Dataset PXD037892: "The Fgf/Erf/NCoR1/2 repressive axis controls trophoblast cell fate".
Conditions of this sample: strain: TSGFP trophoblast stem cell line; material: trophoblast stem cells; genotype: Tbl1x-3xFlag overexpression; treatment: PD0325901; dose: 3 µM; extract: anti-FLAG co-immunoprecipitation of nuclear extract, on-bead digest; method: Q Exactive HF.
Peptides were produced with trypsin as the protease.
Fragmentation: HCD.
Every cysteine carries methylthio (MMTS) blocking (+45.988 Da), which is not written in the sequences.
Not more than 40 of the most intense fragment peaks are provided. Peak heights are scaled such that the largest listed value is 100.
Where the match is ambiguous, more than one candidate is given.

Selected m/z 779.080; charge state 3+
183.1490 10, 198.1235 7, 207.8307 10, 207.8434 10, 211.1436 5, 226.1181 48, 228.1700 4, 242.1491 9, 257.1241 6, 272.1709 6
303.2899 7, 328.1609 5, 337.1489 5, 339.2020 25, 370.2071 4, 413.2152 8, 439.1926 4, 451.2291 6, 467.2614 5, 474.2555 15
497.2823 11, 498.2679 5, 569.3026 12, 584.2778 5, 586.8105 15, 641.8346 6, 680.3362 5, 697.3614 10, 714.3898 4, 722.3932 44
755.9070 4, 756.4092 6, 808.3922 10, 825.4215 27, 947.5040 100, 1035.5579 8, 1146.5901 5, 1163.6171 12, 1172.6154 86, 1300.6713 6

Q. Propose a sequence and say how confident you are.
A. LQQQAQQPLQPQPQPQPQPR
Chance of being right: 0.99
Other contenders: -

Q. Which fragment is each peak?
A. {"183.1490": "internal PL-CO", "198.1235": "internal QP-CO", "211.1436": "internal PL", "226.1181": "internal QP", "242.1491": "b2", "257.1241": "internal QQ", "272.1709": "y2", "328.1609": "internal QQA", "339.2020": "internal QPL", "370.2071": "b3", "451.2291": "internal QPQP", "467.2614": "internal QQPL", "474.2555": "y8^2", "497.2823": "y4", "498.2679": "b4", "569.3026": "b5", "586.8105": "y10^2", "680.3362": "b6-NH3", "697.3614": "b6", "722.3932": "y6", "755.9070": "y13^2", "756.4092": "y13^2+i", "808.3922": "b7-NH3", "825.4215": "b7", "947.5040": "y8", "1035.5579": "b9", "1146.5901": "b10-NH3", "1163.6171": "b10", "1172.6154": "y10", "1300.6713": "y11"}

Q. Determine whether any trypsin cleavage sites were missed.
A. None.

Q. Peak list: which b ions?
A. b2, b3, b4, b5, b6, b7, b9 and b10.

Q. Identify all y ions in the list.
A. y2, y4, y6, y8, y10, y11 and y13.

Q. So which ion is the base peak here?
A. The signal at m/z 947.5040 corresponds to y8, namely the last 8 residues (PQPQPQPR), charge 1+.